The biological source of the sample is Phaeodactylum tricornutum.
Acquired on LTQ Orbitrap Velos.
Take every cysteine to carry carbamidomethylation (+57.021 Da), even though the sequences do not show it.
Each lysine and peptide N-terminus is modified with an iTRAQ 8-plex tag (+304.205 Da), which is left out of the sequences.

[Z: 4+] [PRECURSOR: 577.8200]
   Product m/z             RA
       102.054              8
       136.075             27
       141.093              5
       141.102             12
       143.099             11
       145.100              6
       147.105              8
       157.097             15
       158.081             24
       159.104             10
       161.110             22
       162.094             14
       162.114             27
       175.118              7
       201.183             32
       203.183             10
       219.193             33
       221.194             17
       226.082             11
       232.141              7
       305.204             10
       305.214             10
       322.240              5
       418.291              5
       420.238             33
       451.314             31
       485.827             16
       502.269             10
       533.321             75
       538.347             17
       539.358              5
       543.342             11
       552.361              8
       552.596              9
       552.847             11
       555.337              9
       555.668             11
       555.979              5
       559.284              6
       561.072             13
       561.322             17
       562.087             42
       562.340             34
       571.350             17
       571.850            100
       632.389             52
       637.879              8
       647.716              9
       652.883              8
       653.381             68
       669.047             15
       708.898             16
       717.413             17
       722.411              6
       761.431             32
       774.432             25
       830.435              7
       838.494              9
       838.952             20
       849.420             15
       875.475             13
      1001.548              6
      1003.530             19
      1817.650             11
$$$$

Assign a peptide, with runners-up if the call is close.
DIVENQYGDKSK, 0.99

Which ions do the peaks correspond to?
{"102.054": "imm E", "136.075": "imm Y", "305.214": "whole tag", "420.238": "b1+", "451.314": "y1+", "485.827": "y3++", "533.321": "b2+", "538.347": "y2+", "539.358": "y2+ M+1", "543.342": "y4++", "571.850": "y5++", "632.389": "b3+", "653.381": "y6++", "708.898": "y7-NH3++", "717.413": "y7++", "761.431": "b4+", "774.432": "y8++", "830.435": "y9-NH3++", "838.952": "y9++", "875.475": "b5+", "1003.530": "b6+"}

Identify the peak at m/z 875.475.
The annotation at m/z 875.475 is b5+, which stands for the first 5 residues (DIVEN), charge 1+.